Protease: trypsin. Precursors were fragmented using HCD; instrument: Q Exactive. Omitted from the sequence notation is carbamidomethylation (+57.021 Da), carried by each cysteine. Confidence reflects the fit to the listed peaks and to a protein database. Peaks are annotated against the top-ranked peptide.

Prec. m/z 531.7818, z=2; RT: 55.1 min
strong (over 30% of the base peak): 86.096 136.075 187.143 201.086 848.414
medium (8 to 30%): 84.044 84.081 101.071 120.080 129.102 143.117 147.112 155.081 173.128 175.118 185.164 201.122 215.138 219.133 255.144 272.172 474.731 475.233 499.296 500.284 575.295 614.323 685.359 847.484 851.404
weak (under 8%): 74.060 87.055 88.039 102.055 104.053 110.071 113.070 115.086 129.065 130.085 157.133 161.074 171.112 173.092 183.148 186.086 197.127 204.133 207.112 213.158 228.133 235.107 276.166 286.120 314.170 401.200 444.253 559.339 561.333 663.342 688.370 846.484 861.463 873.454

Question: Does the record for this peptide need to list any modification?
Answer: None.

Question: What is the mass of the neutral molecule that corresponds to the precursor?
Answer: Take the m/z, subtract 1.00728, multiply what remains by 2, and you get 1061.549 Da.

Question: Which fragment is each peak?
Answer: a1+ 74.060; immonium L/I 86.096; immonium D 88.039; immonium Y 136.075; GI-CO internal 143.117; GI internal 171.112; y1+ 175.118; a2+ 187.143; b2-H2O+ 197.127; YA-CO internal 207.112; b2+ 215.138; GGI internal 228.133; YA internal 235.107; y2-NH3+ 255.144; y2+ 272.172; y5+ 499.296; y6+ 614.323; y7+ 685.359; y8+ 848.414

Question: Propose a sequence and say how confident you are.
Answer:
* TLYADGGIPR: 0.99

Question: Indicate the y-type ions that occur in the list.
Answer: y1, y2, y5, y6, y7 and y8.

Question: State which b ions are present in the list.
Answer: b2.